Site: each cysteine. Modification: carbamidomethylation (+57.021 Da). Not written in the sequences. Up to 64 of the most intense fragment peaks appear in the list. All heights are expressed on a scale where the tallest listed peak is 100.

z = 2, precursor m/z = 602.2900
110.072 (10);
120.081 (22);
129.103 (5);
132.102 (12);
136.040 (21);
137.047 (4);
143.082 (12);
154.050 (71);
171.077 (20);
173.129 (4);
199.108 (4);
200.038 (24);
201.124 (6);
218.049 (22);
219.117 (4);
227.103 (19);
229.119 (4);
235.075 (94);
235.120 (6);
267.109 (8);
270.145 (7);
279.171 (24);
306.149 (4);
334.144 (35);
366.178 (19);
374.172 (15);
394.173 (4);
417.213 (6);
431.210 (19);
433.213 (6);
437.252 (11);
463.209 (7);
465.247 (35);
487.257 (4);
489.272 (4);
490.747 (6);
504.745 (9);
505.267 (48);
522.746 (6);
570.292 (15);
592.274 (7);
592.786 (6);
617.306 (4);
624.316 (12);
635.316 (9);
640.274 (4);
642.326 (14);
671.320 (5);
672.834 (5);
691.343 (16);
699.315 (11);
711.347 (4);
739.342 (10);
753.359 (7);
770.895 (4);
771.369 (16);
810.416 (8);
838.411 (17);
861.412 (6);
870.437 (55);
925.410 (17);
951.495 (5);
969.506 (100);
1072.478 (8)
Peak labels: 132.102: y1 | 279.171: y2 | 505.267: y4 | 642.326: y5 | 771.369: y6 | 870.437: y7 | 969.506: y8 | 235.075: b2 | 334.144: b3 | 433.213: b4 | 699.315: b6 | 925.410: b8 | 463.209: b8²⁺ | 1072.478: b9 | 487.257: y4-H2O | 624.316: y5-H2O | 753.359: y6-H2O | 951.495: y8-H2O | 171.077: b2-CH4SO | 270.145: b3-CH4SO | 635.316: b6-CH4SO | 861.412: b8-CH4SO | 306.149: a3 | 671.320: a6 | 570.292: prec-CH4SO²⁺ | 199.108: internal PE-CO | 201.124: internal VE-CO | 227.103: internal PE | 229.119: internal VE | 235.120: internal HP | 267.109: internal EH | 366.178: internal VEH | 374.172: internal PEF | 465.247: internal VVEH | 110.072: imm H | 120.081: imm F
ID: SM[Oxidation]VVEHPEFL
Match confidence: 0.99
Modified residues: oxidation on M2
Formula: C54H82N12O17S
Theoretical neutral mass: 1202.5642 Da
Error: +1.1 ppm
Share of listed intensity explained: 69%
Cleavages seen: 7 of 9
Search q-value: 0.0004
Protein match: Gelsolin (GSN, P06396)
Residues: 51-60
Species: Homo sapiens
Neutral mass: 1202.565 Da
Order not fixed by the main ion series: S1-M2, P7-E8

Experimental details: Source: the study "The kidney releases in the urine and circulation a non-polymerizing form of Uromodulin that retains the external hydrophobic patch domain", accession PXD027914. The biological source of the sample is Homo sapiens. The sample: method: Orbitrap Fusion Lumos, chymotrypsin digest, EThcD. The digest was prepared with chymotrypsin. Ions fragmented via HCD.